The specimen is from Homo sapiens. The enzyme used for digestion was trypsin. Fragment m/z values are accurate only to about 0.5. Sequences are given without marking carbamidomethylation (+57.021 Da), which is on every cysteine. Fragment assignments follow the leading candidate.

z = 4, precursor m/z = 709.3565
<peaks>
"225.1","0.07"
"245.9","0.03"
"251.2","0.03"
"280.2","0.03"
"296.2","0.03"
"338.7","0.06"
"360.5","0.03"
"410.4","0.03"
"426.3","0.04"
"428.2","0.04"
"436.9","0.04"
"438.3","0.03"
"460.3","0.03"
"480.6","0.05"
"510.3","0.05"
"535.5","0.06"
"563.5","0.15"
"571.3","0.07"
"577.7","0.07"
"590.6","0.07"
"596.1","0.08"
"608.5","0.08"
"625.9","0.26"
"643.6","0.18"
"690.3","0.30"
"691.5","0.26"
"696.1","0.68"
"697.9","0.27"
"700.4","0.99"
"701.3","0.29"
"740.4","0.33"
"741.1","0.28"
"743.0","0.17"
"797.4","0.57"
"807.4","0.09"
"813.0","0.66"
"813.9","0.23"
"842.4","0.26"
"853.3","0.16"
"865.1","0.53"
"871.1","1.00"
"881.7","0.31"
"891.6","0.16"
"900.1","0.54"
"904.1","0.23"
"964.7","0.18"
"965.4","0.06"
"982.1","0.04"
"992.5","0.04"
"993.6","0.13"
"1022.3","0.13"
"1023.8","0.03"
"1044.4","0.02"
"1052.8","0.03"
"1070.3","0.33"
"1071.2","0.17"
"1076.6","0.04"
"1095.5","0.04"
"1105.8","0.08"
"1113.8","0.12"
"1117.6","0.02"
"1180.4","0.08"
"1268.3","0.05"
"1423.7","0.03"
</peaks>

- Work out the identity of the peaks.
  b2 = 225.1 | y5(2+) = 338.7 | y3 = 460.3 | y4-H2O = 571.3 | y11(2+) = 625.9 | y17(3+) = 643.6 | y12(2+) = 690.3 | b7 = 696.1 | y13(2+) = 740.4 | y21(3+) = 743.0 | y14(2+) = 797.4 | y23(3+) = 813.0 | y15(2+) or y25-H2O(3+) = 865.1 | y25(3+) = 871.1 | y26(3+) = 900.1 | y17(2+) = 964.7 | y20(2+) = 1070.3 | y21(2+) = 1113.8

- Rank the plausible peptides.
  HSSSPLSPGGPTHLTKPTTTSSSERER - 0.99

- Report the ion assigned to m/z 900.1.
  The peak at m/z 900.1 comes from y26(3+), that is, the last 26 residues (SSSPLSPGGPTHLTKPTTTSSSERER), charge 3+.